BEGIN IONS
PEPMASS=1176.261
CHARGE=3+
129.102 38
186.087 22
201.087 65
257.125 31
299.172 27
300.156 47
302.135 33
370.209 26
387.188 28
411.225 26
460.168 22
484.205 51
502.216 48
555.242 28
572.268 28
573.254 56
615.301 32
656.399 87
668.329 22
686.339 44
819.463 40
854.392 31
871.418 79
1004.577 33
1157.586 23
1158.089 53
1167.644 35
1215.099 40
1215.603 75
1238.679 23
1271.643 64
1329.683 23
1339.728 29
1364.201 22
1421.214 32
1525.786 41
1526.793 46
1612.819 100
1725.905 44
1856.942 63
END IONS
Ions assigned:
y6	656.399
y7 +Y	819.463
y9 +GK	1004.577
y10 +Y	1167.644
y11 +A	1238.679
y12 +T	1339.728
y14 +GE	1525.786
y15 +S	1612.819
y16 +L	1725.905
y17 +M	1856.942
y22 2+	1157.586
y23 2+ +N(deam)	1215.099
y24 2+ +L	1271.643
b2 +AE	201.087
b3 +V	300.156
b4 +S	387.188
b5 +D	502.216
b6 +I	615.301
b7 +A	686.339
b9 +NA	871.418
y1-H2O	129.102
b5-H2O	484.205
b7-H2O	668.329
b9-NH3	854.392
int. AN	186.087
int. ANA	257.125
int. IAN	299.172
int. VSD	302.135
int. IANA	370.209
int. PIEA	411.225
y22 2+ 13C	1158.089
y23 2+ 13C	1215.603
y14 13C	1526.793
Peptide: AEVSDIANAILN(deam)GTDAIMLSGETAYGKYPIEAVK via the M+1 peak
How sure: 0.90
Could also be: n/a
Modified residues: deamidation on N12 | Chemical formula: C155H249N37O54S | Theoretical neutral mass: 3524.7596 Da | Precursor neutral mass: 3525.761 Da (M+1 peak) | Order not shown by the fragments: A1-E2, N8-A9, G13-I17, G21-E22, G26-K27, P29-K34

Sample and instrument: organism=Borreliella burgdorferi. Recorded for this sample: run type: fraction series; strain: B31-5A4; extract: total proteome, high pH reversed-phase fractionation; fraction: fraction 4.